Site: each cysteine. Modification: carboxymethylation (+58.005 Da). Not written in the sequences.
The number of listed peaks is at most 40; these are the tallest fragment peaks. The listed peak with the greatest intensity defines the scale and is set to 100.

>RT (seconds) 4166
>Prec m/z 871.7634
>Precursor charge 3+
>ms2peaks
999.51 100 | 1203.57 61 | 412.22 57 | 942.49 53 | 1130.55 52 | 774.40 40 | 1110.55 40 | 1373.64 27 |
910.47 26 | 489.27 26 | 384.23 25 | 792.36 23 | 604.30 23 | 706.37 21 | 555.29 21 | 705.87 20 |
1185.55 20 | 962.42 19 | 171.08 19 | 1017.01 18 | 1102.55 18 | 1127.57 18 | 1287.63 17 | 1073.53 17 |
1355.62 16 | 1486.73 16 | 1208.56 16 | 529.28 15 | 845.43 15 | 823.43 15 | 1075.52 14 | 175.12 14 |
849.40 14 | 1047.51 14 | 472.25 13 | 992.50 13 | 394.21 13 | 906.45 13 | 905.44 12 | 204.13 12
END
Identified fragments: 204.13 y2+ +GK, 489.27 y5+ +GLD, 604.30 y6+ +D, 774.40 y8+ +GL, 845.43 y9+ +A, 942.49 y10+ +P, 999.51 y11+ +G, 1127.57 y12+ +Q, 705.87 y15++ +P(ox)GI, 412.22 b5+, 849.40 b10+, 1203.57 b14+, 1373.64 b16+ +P(ox)G, 1486.73 b17+ +I, 1110.55 y12-NH3+, 555.29 y12-H2O++, 394.21 b5-H2O+, 1185.55 b14-H2O+, 1355.62 b16-H2O+, 384.23 a5+, 171.08 P(ox)G internal, 706.37 y15++ iso1
Putative peptide: GPSGLP(ox)GPP(ox)GPP(ox)GSP(ox)GIQGPAGLDGLDGK (speculative, 30%)

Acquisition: This one is from Sus scrofa. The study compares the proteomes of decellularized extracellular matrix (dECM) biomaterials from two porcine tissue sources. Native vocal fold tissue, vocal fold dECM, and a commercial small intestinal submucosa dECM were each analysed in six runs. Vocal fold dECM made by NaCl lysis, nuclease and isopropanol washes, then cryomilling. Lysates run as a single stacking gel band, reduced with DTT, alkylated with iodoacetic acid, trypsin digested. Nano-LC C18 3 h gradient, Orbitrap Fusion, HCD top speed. Recorded for this sample: material: vocal fold; treatment: decellularized. The enzyme used for digestion was trypsin. Instrument used: Orbitrap Fusion.